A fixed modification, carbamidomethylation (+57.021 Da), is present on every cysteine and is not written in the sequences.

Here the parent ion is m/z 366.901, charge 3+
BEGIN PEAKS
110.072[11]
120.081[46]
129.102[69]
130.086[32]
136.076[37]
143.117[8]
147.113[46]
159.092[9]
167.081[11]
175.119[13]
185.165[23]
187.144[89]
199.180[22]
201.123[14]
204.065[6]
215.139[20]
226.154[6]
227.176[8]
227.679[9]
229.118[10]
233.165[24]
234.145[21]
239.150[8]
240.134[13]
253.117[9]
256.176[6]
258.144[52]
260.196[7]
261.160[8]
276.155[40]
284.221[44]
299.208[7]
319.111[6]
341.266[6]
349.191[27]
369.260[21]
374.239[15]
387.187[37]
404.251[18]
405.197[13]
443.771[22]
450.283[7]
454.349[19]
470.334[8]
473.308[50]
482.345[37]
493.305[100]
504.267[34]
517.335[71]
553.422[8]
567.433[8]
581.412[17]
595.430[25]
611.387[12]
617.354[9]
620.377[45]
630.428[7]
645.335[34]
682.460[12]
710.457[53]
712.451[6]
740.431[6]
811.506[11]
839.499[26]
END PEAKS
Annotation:
- y(1)+, 147.113
- y(2)+, 276.155
- y(3)+, 405.197
- y(4)+, 504.267
- y(5)+, 617.354
- y(7)++, 443.771
- y(8)++, 493.305
- b(3)+, 369.260
- b(4)+, 482.345
- b(5)+, 595.430
- y(1)-H2O+, 129.102
- y(1)-NH3+, 130.086
- y(2)-H2O+, 258.144
- y(3)-H2O+, 387.187
- b(4)-NH3++, 233.165
- a(2)+, 185.165
- a(3)+, 341.266
- a(4)+, 454.349
- a(5)+, 567.433
ID: IVRLLVEEK
ID confidence: confident
Mods: none
Molecular formula: C50H91N13O14
Theoretical neutral mass: 1097.6808 Da
Intensity explained: 41%
Protein: 3 beta-hydroxysteroid dehydrogenase/Delta 5-->4-isomerase type 2 (HSD3B2, P26439)
Residues: 18-26
Observed mass: 1097.681 Da

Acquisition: Source organism: Homo sapiens. The protease used was trypsin. Acquired with HCD fragmentation.